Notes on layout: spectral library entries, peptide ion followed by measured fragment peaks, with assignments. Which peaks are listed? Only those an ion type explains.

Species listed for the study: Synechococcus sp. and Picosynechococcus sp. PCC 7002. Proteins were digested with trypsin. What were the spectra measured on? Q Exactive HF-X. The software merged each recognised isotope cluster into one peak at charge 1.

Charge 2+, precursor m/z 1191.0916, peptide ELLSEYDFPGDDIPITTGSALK
(2025.959,2) y19
(1809.880,8) y17
(1646.815,13) y16
(1531.794,19) y15
(1384.725,100) y14
(1366.706,3) y14-H2O
(1287.664,9) y13
(1230.655,2) y12
(1115.628,7) y11
(1000.596,11) y10
(997.453,4) b8
(979.452,2) b8-H2O
(887.518,56) y9
(850.380,5) b7
(832.372,2) b7-H2O
(717.346,2) b6-H2O
(677.381,13) y7
(576.337,6) y6
(572.293,2) b5
(554.284,5) b5-H2O
(498.215,5) PGDDI internal
(495.171,7) SEYD internal
(475.288,5) y5
(443.248,3) b4
(441.198,3) DDIP internal
(425.237,8) b4-H2O
(418.263,2) y4
(408.139,2) EYD internal
(390.129,2) EYD-H2O internal
(385.135,4) PGDD internal
(380.144,4) SEY internal
(356.218,4) b3
(338.206,5) b3-H2O
(279.097,2) YD internal
(243.133,14) b2
(217.082,8) SE internal
(215.139,9) a2
(201.122,3) LS internal
Estimated probability: 99%